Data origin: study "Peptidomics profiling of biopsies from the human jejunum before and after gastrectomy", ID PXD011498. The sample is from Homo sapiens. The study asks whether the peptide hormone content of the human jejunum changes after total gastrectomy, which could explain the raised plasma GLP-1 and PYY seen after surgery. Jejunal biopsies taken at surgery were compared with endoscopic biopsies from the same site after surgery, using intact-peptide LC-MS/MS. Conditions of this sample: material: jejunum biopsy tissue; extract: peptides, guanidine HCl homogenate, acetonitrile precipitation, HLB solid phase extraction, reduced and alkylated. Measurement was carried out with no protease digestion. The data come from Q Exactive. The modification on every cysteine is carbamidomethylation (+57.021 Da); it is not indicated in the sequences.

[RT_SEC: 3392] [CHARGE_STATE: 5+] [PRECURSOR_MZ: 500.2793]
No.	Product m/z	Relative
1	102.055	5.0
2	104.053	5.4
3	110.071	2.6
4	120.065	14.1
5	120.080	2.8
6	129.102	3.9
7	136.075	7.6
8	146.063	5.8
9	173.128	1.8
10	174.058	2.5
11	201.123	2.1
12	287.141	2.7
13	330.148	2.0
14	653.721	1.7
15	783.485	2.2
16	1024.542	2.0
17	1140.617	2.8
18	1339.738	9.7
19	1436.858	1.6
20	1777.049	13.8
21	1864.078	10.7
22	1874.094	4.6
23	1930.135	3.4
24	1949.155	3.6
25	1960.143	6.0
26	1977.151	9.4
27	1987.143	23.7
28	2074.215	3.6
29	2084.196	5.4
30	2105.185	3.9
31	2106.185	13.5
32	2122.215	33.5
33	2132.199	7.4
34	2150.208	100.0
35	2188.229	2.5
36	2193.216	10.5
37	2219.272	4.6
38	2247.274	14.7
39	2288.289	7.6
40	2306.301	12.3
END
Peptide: [Acetyl]-MLSPKDILRKDLKLVHGYPMT
Conf.: 90%
Molecular formula: C113H189N29O30S2
Monoisotopic mass: 2496.3597 Da
Mass error: +0.2 ppm
Share of listed intensity explained: 77%
Cleavages seen: 8 of 20
From protein: Sulfotransferase 1B1 (SULT1B1, O43704)
Location: 1-21
Taxon: Homo sapiens
Precursor neutral mass: 2496.360 Da
Order taken from the database: S3-D11, L12-H16
Fragment matches: y1-H2O (102.055), Imm-M (104.053), Imm-H (110.071), y1 (120.065), Imm-Y (136.075), a1 (146.063), internal-LS-CO (173.128), b1 (174.058), internal-LS (201.123), b2 (287.141), y3-H2O (330.148), y10-H2O (1140.617), b11 (1339.738), b16 (1930.135), b17 (1987.143), y18-H2O (2106.185), a18 (2122.215), b18-H2O (2132.199), b18 (2150.208), y19-H2O (2193.216), a19 (2219.272), b19 (2247.274), y20-H2O (2306.301)